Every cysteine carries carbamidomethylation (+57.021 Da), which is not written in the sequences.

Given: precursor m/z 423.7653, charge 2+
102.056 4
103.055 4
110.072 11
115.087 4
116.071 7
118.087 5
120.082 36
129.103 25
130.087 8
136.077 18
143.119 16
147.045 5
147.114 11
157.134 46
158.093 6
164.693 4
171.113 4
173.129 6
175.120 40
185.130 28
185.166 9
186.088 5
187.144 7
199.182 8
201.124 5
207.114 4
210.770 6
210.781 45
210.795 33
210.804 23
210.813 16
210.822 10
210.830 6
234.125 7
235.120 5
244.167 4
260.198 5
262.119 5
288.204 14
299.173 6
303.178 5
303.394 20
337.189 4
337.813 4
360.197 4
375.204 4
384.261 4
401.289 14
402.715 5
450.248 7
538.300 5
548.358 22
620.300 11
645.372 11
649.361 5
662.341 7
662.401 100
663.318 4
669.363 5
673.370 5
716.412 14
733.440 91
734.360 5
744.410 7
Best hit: IANFLIR [very high, 99%]
PTMs: none | Molecular formula: C40H67N11O9 | Calculated mass: 845.5123 Da | Matched intensity: 52% | Bond coverage: 6 of 6
Fragment annotation: F immonium 120.082, a2 157.134, y1-NH3 158.093, y1 175.120, b2 185.130, internal AN 186.088, internal NF-CO 234.125, internal NF 262.119, y2 288.204, b3 299.173, internal NFL 375.204, y3-NH3 384.261, y3 401.289, y4 548.358, y5-NH3 645.372, y5 662.401, y6-NH3 716.412, y6 733.440

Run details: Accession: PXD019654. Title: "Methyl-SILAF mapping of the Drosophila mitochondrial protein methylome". Sample source (organism): Drosophila melanogaster. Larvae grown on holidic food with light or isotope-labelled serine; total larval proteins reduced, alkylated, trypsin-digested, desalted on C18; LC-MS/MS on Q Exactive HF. The protease used was trypsin. Fragmentation technique: HCD.